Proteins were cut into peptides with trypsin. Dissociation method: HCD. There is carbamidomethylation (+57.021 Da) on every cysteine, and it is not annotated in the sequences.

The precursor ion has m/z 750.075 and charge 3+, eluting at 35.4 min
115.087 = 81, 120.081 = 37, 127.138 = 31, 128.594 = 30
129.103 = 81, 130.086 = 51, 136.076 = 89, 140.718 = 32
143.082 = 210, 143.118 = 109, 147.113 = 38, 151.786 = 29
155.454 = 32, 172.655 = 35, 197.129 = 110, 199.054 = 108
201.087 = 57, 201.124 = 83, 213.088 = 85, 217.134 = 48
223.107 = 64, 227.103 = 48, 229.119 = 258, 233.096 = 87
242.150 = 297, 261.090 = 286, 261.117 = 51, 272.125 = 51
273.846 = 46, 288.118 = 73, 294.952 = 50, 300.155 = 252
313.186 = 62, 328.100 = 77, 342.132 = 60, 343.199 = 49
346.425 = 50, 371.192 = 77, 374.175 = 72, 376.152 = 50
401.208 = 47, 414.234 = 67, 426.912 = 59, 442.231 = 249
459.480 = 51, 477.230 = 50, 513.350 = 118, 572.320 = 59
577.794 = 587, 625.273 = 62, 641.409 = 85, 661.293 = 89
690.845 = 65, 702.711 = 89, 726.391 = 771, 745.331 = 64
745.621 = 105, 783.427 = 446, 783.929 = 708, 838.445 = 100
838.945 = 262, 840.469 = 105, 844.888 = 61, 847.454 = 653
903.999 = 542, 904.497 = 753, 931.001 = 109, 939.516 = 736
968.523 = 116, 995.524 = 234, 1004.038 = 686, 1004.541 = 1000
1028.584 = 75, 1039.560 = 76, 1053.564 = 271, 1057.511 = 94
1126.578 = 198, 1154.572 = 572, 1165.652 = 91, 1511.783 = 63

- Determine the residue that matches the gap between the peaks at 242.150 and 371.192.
  Spacing 129.042 -> glutamate (E), residue mass 129.043.

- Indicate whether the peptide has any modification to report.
  Yes, this peptide carries deamidation on Q9.

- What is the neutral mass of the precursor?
  With 1.00728 as the proton mass, (m/z − 1.00728) × 3 = 2247.203 Da.

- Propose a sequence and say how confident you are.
  * AAVEALQSQ(deam)ALHATSQQPLRK (95%)

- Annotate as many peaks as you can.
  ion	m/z
y1+	147.113
y4+	513.350
y5+	641.409
y9+	1028.584
y10+	1165.652
y14++	783.427
y15++	847.454
y16++	903.999
y17++	939.516
y18++	1004.038
y19++	1053.564
y20+++	726.391
b2+	143.082
b3+	242.150
b4+	371.192
b5+	442.231
y1-H2O+	129.103
y1-NH3+	130.086
y15-H2O++	838.445
y15-NH3++	838.945
y17-NH3++	931.001
y18-NH3++	995.524
a2+	115.087
a4+	343.199
a5+	414.234
internal SQ(deam)A	288.118
internal AVE	300.155
internal ALQ	313.186
y14++ 13C	783.929
y16++ 13C	904.497
y18++ 13C	1004.541